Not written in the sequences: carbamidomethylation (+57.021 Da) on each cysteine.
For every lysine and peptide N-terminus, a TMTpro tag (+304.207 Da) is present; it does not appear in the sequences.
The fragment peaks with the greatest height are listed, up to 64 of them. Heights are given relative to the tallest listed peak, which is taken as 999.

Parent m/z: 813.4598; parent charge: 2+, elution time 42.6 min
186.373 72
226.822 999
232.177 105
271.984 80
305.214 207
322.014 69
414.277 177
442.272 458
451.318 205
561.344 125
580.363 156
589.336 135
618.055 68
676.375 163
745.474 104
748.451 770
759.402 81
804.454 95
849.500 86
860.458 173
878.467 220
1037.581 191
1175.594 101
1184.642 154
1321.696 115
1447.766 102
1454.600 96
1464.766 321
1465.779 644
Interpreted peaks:
| m/z | ion |
|---|---|
| 451.318 | y1 +K |
| 580.363 | y2 +E |
| 748.451 | y4 +PA |
| 849.500 | y5 +T |
| 1037.581 | y7 +ST |
| 1184.642 | y8 +F |
| 442.272 | b1 +H |
| 589.336 | b2 +F |
| 676.375 | b3 +S |
| 878.467 | b5 +TT |
| 1175.594 | b8 +PAE |
| 759.402 | b4-H2O |
| 860.458 | b5-H2O |
| 414.277 | a1 |
| 561.344 | a2 |
| 804.454 | precursor-H2O²⁺ |
| 305.214 | whole tag |
Peptide: HFSTTPAEK 0.99
Mods: only the fixed ones; Formula: C61[13C]14H118N14[15N]4O21; Bond coverage: 7 of 8; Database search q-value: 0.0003

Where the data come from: Protein cleavage by trypsin. MS/MS acquired on Orbitrap Fusion Lumos.